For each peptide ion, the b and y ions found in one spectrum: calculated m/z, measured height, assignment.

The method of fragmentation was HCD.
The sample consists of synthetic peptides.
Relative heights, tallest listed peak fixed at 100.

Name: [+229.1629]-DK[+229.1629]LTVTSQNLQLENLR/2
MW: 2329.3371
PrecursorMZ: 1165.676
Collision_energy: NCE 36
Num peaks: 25
175.119 100 y1
288.203 86 y2
345.197 71 b1
402.246 66 y3
531.289 30 y4
644.373 25 y5
666.400 11 b8++
702.455 80 b2
723.422 63 b9++
772.431 14 y6
779.964 50 b10++
815.539 48 b3
843.993 48 b11++
885.515 21 y7
916.587 40 b4
965.057 10 b13++
993.581 69 y15++
999.558 17 y8
1015.655 29 b5
1078.620 16 b15++
1116.703 13 b6
1214.649 22 y10
1315.696 28 y11
1331.793 14 b8
1515.812 18 y13

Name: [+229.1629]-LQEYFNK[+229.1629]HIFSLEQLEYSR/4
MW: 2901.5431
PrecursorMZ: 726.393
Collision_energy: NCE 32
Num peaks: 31
175.119 9 y1
262.151 6 y2
343.254 5 b1
425.214 16 y3
506.954 100 b8+++
544.648 56 b9+++
554.257 25 y4
593.671 35 b10+++
600.355 18 b3
622.682 19 b11+++
660.377 10 b12+++
667.341 27 y5
691.398 67 b7++
703.391 35 b13+++
746.077 25 b14+++
759.927 52 b8++
763.419 12 b4
783.772 5 b15+++
795.400 30 y6
816.469 9 b9++
826.786 7 b16+++
890.003 5 b10++
910.487 8 b5
924.442 28 y7
933.519 5 b11++
997.039 3 y14++
1037.526 8 y8
1054.583 6 b13++
1118.612 4 b14++
1124.558 23 y9
1271.627 32 y10

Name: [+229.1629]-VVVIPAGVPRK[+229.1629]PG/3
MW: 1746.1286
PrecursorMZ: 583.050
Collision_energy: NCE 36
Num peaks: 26
173.092 12 y2
329.239 82 b1
392.256 31 y5++
428.307 50 b2
441.790 3 y6++
470.301 5 y7++
505.819 2 y8++
527.375 84 b3
530.350 17 y3
554.345 100 y9++
609.400 9 b10++
610.887 33 y10++
640.460 96 b4
660.422 28 y11++
709.956 61 y12++
783.504 10 y5
808.549 4 b6
865.571 24 b7
882.572 1 y6
939.594 4 y7
964.639 6 b8
1010.631 4 y8
1107.684 61 y9
1220.768 8 y10
1319.836 2 y11
1418.905 1 y12

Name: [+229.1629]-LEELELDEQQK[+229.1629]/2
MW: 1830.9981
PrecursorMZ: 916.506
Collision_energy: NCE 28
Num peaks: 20
343.254 47 b1
376.276 56 y1
472.297 48 b2
504.334 28 y2
601.339 63 b3
632.393 38 y3
714.424 41 b4
761.435 100 y4
843.466 58 b5
876.462 42 y5
956.550 31 b6
989.547 42 y6
1071.577 82 b7
1118.589 32 y7
1200.620 23 b8
1231.673 30 y8
1328.678 12 b9
1360.716 18 y9
1456.737 13 b10
1489.758 23 y10

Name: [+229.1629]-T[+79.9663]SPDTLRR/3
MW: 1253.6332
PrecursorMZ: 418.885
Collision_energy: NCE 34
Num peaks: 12
175.119 20 y1
222.656 2 y3++
273.180 100 y4++
330.693 1 y5++
331.220 3 y2
379.219 10 y6++
411.184 3 b1
422.735 8 y7++
444.304 1 y3
498.216 3 b2
545.352 2 y4
710.296 4 b4

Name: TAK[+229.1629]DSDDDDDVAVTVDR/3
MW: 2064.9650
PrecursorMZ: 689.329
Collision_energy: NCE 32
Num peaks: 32
173.092 11 b2
175.119 26 y1
265.679 2 b3++
290.146 5 y2
323.192 3 b4++
366.708 2 b5++
389.214 6 y3
424.222 11 b6++
481.735 10 b7++
490.262 42 y4
530.350 15 b3
539.249 9 b8++
589.330 45 y5
596.762 17 b9++
645.377 14 b4
654.275 51 b10++
660.367 100 y6
703.810 6 b11++
732.409 7 b5
759.436 24 y7
847.436 11 b6
874.463 16 y8
946.434 7 b16++
947.447 13 y15++
962.463 3 b7
989.490 13 y9
1077.490 3 b8
1104.517 12 y10
1192.517 3 b9
1219.544 10 y11
1307.544 10 b10
1334.571 6 y12